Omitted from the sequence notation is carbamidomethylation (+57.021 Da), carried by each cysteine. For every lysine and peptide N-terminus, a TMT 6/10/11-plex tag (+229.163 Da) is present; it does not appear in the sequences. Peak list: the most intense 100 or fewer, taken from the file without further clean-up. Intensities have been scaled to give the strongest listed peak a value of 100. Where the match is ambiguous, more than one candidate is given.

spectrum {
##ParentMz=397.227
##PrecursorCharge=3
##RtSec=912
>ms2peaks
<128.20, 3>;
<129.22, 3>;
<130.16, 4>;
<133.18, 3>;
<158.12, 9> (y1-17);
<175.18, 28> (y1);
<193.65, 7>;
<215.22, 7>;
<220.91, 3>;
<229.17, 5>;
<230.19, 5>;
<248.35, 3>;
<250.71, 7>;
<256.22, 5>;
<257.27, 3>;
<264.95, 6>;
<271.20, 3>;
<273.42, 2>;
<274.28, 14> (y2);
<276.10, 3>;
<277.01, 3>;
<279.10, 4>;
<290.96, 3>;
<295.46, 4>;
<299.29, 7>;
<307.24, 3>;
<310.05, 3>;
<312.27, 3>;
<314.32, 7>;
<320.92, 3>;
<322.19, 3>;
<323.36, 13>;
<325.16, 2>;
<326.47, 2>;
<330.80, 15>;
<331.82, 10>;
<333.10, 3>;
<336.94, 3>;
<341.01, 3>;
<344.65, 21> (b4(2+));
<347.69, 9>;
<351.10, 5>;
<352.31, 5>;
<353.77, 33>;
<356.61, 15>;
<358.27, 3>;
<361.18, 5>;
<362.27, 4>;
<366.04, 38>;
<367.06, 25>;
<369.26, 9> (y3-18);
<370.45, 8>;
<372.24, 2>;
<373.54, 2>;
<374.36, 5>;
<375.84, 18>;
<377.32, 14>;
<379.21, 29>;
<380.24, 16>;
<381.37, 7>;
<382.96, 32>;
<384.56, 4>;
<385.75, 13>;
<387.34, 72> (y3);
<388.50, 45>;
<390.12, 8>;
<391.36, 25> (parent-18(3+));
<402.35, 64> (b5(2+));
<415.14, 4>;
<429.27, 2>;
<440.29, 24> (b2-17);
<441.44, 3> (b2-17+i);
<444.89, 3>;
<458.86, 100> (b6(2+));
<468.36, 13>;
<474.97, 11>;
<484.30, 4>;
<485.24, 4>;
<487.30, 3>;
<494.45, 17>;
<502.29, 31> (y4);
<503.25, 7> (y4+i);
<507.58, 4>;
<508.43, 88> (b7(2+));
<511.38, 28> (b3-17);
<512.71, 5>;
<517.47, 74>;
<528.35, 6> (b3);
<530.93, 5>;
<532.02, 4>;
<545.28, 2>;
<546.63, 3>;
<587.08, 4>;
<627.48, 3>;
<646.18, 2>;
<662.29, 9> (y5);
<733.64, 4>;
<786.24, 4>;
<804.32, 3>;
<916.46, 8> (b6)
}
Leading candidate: RAACDLVR, 0.98
PTMs: only the fixed ones
Molecular formula: C46[13C]4H89N16[15N]O14S
Explained intensity: 44%
Backbone bonds with an ion: 5 of 7
Organism: Homo sapiens
Measured neutral mass: 1188.659 Da

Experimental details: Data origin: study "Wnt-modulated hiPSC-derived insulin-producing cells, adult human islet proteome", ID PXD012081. organism=Homo sapiens. Conditions of this sample: run type: fraction series; material: hiPSC-derived pancreatic endocrine cells and adult pancreatic islets (mixed in TMT pool); extract: basic pH reversed-phase peptide fraction. The proteins were cleaved with trypsin. The spectra come from Orbitrap Fusion, and fragmentation was by CID. The fragment scans are low resolution (about ±0.5 m/z).